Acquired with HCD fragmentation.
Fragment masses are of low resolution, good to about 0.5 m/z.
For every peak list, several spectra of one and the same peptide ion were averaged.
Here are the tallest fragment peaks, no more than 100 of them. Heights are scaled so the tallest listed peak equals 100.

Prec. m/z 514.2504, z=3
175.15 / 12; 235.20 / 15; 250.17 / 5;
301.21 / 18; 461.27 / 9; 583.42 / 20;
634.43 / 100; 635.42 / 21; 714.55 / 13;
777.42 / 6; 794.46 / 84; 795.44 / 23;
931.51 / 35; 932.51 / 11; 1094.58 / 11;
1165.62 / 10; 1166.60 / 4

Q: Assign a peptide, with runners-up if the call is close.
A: {"LYVAYHC[+57.0215]PYAQR": "99%"}

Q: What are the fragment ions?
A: 175.15: y1 | 583.42: y9^2 | 634.43: y5 | 635.42: y5 M+1 | 714.55: y11^2 | 777.42: y6-NH3 | 794.46: y6 | 795.44: y6 M+1 | 931.51: y7 | 932.51: y7 M+1 | 1094.58: y8 | 1165.62: y9 | 1166.60: y9 M+1

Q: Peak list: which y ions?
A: y1, y5, y6, y7, y8, y9 and y11.

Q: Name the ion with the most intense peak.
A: The peak at m/z 634.43 belongs to y5, i.e. the last 5 residues (PYAQR), charge 1+.

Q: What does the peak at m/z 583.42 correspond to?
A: That's y9^2 at m/z 583.42, in other words the last 9 residues (AYHCPYAQR), charge 2+.